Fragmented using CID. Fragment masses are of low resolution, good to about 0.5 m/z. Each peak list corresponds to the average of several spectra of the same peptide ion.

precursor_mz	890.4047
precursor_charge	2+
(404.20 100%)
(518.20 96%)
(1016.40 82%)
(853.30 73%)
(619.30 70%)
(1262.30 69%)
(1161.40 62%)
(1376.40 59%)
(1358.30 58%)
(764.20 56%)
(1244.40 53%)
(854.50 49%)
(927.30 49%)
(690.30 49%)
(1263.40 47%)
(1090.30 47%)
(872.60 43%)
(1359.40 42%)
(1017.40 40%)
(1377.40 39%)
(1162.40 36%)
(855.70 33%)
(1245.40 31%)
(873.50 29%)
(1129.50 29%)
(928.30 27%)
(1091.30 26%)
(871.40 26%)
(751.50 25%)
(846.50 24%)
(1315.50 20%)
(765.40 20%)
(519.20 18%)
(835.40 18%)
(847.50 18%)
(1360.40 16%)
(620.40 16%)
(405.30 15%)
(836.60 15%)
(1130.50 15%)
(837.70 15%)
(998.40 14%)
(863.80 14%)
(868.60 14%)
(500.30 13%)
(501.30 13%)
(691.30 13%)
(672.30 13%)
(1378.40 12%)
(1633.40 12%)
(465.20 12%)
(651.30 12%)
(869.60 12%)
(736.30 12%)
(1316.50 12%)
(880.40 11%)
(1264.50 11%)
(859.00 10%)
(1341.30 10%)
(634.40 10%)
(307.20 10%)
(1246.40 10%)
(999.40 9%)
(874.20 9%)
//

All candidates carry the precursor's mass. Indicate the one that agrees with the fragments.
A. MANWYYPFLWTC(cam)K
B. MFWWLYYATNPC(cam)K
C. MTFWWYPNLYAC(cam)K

The peptide is MFWWLYYATNPC(cam)K (B).

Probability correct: 0.99
Fragment matches:
- y(2), 307.20
- y(3), 404.20
- y(3) M+1, 405.30
- b(3), 465.20
- y(4), 518.20
- y(4) M+1, 519.20
- y(5), 619.30
- y(5) M+1, 620.40
- b(4), 651.30
- y(6)-H2O, 672.30
- y(6), 690.30
- y(6) M+1, 691.30
- a(5), 736.30
- y(11)++, 751.50
- b(5), 764.20
- y(7), 853.30
- b(6), 927.30
- b(6) M+1, 928.30
- y(8)-H2O, 998.40
- y(8)-H2O M+1, 999.40
- y(8), 1016.40
- y(8) M+1, 1017.40
- b(7), 1090.30
- b(7) M+1, 1091.30
- y(9), 1129.50
- y(9) M+1, 1130.50
- b(8), 1161.40
- b(8) M+1, 1162.40
- b(9)-H2O, 1244.40
- b(9)-H2O M+1, 1245.40
- b(9), 1262.30
- b(9) M+1, 1263.40
- y(10), 1315.50
- y(10) M+1, 1316.50
- b(10), 1376.40
- b(10) M+1, 1377.40
- b(12), 1633.40